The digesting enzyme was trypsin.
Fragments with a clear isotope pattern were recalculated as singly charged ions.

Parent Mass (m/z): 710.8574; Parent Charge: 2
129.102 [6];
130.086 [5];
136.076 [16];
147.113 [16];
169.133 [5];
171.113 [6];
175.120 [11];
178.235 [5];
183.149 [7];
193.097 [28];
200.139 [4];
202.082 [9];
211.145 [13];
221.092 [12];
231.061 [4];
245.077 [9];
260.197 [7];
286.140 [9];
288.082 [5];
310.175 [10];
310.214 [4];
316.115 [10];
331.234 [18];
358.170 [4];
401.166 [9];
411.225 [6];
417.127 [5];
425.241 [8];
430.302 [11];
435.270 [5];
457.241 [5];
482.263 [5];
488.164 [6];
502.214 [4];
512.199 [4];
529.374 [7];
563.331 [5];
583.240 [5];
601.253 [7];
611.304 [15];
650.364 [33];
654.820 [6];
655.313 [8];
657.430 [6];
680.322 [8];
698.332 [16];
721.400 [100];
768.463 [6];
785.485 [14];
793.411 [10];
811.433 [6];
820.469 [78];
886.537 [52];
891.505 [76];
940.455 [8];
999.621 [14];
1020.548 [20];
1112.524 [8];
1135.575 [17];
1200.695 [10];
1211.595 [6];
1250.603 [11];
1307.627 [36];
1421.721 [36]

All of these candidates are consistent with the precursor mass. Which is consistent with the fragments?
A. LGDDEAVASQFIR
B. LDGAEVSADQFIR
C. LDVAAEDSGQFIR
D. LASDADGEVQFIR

Candidate A: LGDDEAVASQFIR. In terms of matched b and y ions, the counts are 15 for A, 6 for B, 4 for C and 4 for D.

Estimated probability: 99%
Matched peaks:
- 721.400: y6
- 820.469: y7
- 891.505: y8
- 1307.627: y12
- 650.364: y5
- 1020.548: y9
- 1135.575: y10
- 175.120: y1
- 1250.603: y11
- 316.115: int(DEA)
- 245.077: int(DE)
- 286.140: b3
- 401.166: b4
- 601.253: b6
- 171.113: b2
- 563.331: y4
- 435.270: y3
- 417.127: int(GDDE)
- 288.082: int(GDD)
- 583.240: b6-H2O
- 512.199: b5-H2O
- 231.061: int(DD)